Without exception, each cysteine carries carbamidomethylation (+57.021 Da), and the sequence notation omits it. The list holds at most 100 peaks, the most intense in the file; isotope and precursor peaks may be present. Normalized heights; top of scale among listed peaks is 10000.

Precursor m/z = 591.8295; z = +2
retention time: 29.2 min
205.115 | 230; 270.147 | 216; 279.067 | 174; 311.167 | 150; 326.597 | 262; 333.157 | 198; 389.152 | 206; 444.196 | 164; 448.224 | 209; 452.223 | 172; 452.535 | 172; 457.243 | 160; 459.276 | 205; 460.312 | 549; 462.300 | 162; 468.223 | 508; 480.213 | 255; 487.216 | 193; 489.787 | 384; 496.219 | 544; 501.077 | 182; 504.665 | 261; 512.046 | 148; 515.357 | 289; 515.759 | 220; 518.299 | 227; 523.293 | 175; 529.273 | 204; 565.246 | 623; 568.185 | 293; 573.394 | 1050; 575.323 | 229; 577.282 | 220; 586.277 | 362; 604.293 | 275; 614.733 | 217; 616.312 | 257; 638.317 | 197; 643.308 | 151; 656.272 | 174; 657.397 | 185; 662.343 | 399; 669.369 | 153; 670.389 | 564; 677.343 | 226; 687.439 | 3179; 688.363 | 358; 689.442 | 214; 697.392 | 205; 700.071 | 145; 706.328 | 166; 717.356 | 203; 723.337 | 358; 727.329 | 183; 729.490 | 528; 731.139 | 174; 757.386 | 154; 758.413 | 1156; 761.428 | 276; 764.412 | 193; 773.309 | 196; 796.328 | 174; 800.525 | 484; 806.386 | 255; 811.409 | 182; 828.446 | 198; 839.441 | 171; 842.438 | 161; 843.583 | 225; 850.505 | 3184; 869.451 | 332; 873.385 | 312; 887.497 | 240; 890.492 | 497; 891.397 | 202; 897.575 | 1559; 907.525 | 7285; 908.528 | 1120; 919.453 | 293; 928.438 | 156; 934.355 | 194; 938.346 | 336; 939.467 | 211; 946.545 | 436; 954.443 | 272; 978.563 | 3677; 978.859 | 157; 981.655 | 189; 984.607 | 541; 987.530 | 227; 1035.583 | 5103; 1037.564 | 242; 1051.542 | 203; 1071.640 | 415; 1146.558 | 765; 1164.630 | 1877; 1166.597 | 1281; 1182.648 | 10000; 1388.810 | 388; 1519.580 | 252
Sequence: FGAGYNLTLVK - 99%
Formula: C56H87N13O15; Theoretical neutral mass: 1181.6445 Da; Error: -0.0 ppm; Bond coverage: 7 of 10; Precursor neutral mass: 1181.644 Da
Annotation: b4+ at 333.157, y4+ at 460.312, a5+ at 468.223, y9++ at 489.787, b5+ at 496.219, y10++ at 518.299, y5+ at 573.394, y6+ at 687.439, b7-NH3+ at 706.328, b7+ at 723.337, b8-H2O+ at 806.386, y7+ at 850.505, y8-NH3+ at 890.492, y8+ at 907.525, y8+ isotope at 908.528, y9+ at 978.563, y10+ at 1035.583, p+ at 1182.648

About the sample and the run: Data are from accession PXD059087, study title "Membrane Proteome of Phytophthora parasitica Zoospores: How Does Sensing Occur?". Organism of origin: Phytophthora nicotianae. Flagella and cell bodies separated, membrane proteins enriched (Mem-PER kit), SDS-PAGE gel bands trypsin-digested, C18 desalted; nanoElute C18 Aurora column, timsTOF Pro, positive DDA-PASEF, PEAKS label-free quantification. Recorded for this sample: material: zoospore cell body membrane fraction; time: zoospore stage; medium: V8 liquid medium, then 2% water agar for 7 days, zoospores released in water; extract: membrane-enriched (Mem-PER), SDS-PAGE gel band in-gel tryptic digest. The digestion used trypsin. MS instrument: timsTOF Pro.